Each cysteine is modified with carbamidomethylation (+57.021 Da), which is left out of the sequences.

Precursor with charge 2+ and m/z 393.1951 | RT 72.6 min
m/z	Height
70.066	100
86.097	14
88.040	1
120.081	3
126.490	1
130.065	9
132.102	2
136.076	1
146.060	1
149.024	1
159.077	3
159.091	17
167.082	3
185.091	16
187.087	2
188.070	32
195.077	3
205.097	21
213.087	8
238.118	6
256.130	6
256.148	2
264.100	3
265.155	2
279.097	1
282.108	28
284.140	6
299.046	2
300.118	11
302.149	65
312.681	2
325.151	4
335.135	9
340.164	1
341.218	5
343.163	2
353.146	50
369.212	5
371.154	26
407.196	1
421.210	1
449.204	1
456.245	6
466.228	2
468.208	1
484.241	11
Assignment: DPSAIPW
ID confidence: confident, 98%
Formula: C37H52N8O11; Calculated mass: 784.3756 Da; Precursor error: +0.1 ppm; Matched intensity: 82%; Source protein: Glyceraldehyde-3-phosphate dehydrogenase (GPD, Q8WZN0); Protein positions: 80-86; Termini: one end was not made by the enzyme
Assigned peaks:
70.066 → Imm-P
86.097 → Imm-L/I
88.040 → a1
159.077 → internal-SA
159.091 → Imm-W
185.091 → a2
187.087 → y1-H2O
195.077 → b2-H2O
205.097 → y1
213.087 → b2
238.118 → internal-PSA-H2O
256.130 → internal-PSA
282.108 → b3-H2O
284.140 → y2-H2O
300.118 → b3
302.149 → y2
343.163 → a4
353.146 → b4-H2O
369.212 → internal-PSAI
371.154 → b4
456.245 → a5
466.228 → b5-H2O
484.241 → b5

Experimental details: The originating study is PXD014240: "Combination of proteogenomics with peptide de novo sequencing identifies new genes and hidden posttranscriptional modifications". Species of origin: Sordaria macrospora. Recorded for this sample: strain: R19027 (wild type); genotype: wild type; genome: PRJNA391581; material: mycelium; time: 7 days; medium: BMM liquid medium; method: trypsin digestion, pH 8. Digestion enzyme: trypsin.